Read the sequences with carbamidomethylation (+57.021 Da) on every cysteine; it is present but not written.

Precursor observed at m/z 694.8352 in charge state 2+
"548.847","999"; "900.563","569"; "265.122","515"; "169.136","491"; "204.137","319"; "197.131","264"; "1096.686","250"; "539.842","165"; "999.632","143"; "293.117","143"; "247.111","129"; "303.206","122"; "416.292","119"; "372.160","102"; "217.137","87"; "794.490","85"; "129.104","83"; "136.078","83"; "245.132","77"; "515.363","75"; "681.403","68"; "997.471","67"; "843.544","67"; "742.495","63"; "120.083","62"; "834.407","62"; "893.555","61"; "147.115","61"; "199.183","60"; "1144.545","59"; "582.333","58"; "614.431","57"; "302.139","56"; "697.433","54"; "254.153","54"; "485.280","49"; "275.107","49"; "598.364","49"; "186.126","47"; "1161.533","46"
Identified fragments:
- y7, 834.407
- y8, 997.471
- y9, 1144.545
- b2, 245.132
- a2, 217.137
- imm(F), 120.083
- imm(Y), 136.078
Rank 1: FPFYSDTEQVR, 90%
Precursor mass error: +10.8 ppm | Intensity explained: 8% | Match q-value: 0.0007 | Order taken from the database: F1-P2, S5-R11

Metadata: Recorded for this sample: material: bacterial cells; medium: meat simulation medium; time: exponential growth phase. Digestion was done with trypsin. Fragmentation was carried out by HCD, with Q Exactive HF-X as the instrument.